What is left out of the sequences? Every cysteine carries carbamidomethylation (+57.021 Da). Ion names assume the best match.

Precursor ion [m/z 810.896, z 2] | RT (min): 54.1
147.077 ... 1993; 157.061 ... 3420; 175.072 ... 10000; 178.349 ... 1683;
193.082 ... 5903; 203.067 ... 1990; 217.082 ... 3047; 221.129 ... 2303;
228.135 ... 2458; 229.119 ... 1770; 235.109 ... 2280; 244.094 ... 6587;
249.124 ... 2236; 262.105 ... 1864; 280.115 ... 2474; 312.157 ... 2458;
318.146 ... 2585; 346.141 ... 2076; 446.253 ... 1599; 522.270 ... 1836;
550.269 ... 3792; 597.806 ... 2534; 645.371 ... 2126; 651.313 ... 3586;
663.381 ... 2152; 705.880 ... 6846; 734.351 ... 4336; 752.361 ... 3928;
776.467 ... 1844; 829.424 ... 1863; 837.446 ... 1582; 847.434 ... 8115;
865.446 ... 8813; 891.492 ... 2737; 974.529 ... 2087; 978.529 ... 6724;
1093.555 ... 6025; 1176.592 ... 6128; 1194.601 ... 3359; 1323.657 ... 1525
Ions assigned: 175.072 a2, 865.446 b8, 847.434 b8-H2O, 978.529 b9, 1176.592 b11-H2O, 1093.555 b10, 193.082 y2, 734.351 b7-H2O, 752.361 b7, 550.269 b5, 651.313 b6, 1194.601 b11, 217.082 internal-DT, 597.806 b11 2+, 280.115 y3, 221.129 internal-TF-CO, 235.109 internal-FS, 249.124 internal-TF, 663.381 internal-PLHTTI, 203.067 b2, 262.105 y3-H2O, 522.270 a5, 229.119 internal-ID, 837.446 a8, 1323.657 b12-H2O
Best hit: SDPLHTTIIDTFSSS
Reliability: 99%
Modifications: none | Chemical formula: C70H109N17O27 | Theoretical neutral mass: 1619.7679 Da | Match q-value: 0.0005 | Precursor neutral mass: 1619.777 Da | Cleavage: one end was not made by the enzyme | Residues whose order the peaks leave open: S1-D2, P3-H5

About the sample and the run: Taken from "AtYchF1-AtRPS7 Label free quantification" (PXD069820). Sample: Arabidopsis thaliana. Recorded for this sample: material: whole seedlings; time: 11 days old. Protease used: trypsin. The spectra come from Orbitrap Fusion Lumos, and fragmentation was by HCD.